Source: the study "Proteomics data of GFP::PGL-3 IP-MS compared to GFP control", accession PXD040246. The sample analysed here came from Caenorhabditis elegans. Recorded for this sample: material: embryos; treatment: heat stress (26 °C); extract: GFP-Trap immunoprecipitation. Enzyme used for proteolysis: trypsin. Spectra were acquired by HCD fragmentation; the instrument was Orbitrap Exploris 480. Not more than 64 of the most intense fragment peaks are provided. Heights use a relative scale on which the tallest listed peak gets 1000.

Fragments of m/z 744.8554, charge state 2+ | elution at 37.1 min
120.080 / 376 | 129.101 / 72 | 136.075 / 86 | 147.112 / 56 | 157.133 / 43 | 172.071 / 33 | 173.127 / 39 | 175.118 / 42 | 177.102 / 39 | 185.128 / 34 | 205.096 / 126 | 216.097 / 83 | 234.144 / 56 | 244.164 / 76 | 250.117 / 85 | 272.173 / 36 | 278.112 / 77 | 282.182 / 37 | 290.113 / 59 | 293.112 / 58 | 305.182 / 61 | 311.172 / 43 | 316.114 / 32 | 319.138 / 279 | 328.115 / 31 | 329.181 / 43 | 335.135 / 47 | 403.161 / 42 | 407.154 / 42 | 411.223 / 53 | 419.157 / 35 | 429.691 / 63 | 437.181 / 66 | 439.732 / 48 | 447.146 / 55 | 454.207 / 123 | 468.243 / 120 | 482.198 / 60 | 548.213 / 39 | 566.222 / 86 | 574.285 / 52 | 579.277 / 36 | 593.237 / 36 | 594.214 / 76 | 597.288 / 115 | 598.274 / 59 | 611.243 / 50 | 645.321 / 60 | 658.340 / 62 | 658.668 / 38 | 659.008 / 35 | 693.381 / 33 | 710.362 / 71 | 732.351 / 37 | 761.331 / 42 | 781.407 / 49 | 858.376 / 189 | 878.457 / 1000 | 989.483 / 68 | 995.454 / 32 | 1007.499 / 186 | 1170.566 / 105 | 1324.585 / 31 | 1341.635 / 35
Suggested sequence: FGNYEPAIEYASK (confidence 99%)
Chemical formula: C69H97N15O22
Mass error: +2.0 ppm
Intensity explained: 74%
Cleavages seen: 12 of 12
Precursor neutral mass: 1487.696 Da
Order not shown by the fragments: none
What each peak is:
immonium F	120.080
y1-H2O	129.101
immonium Y	136.075
y1	147.112
int. AI-CO	157.133
int. GN	172.071
a2	177.102
int. AI	185.128
b2	205.096
y2	234.144
int. NY-CO	250.117
int. NY	278.112
int. PAI	282.182
int. YE	293.112
y3	305.182
b3	319.138
int. GNY	335.135
int. NYE	407.154
int. EPAI	411.223
y8²⁺	439.732
a4	454.207
y4	468.243
b4	482.198
int. PAIEY	574.285
y5-H2O	579.277
b5-H2O	593.237
b5-NH3	594.214
y5	597.288
b5	611.243
int. PAIEYA	645.321
y6	710.362
y7	781.407
y8	878.457
y9-H2O	989.483
y9	1007.499
y10	1170.566
b12-H2O	1324.585
y12	1341.635